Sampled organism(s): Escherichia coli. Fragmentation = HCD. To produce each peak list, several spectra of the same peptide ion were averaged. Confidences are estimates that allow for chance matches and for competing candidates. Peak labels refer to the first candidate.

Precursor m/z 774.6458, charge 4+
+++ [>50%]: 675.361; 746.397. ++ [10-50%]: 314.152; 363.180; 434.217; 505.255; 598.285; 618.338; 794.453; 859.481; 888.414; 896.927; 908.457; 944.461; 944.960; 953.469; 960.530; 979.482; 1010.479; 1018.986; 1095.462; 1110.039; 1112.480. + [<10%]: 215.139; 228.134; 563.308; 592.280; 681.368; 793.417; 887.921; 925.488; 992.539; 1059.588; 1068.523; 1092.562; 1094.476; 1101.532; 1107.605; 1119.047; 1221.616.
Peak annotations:
  363.180 y3
  434.217 y4
  505.255 y5
  618.338 y6
  675.361 y7
  746.397 y8
  859.481 y9
  960.530 y10
  1059.588 y11
  992.539 y19^2
  1112.480 b10
  896.927 b16^2
  598.285 b16^3
  953.469 b17^2
  1018.986 b18^2
  1068.523 b19^2
  1119.047 b20^2
  1094.476 b10-H2O
  1095.462 b10-NH3
  887.921 b16-H2O^2
  888.414 b16-NH3^2
  944.461 b17-H2O^2
  944.960 b17-NH3^2
  1010.479 b18-NH3^2
  1110.039 b20-H2O^2
  215.139 internal-TI
  681.368 internal-PRVEQA
Interpretation: QAEKEGQEPDPRVEQALMVTIAGIAAGMR
Confidence in the match: 0.90
Modified residues: none; Elemental formula: C130H219N39O44S2; Theoretical neutral mass: 3094.5540 Da; Intensity explained: 83%; Backbone bonds with an ion: 12 of 28; Taxon: Escherichia coli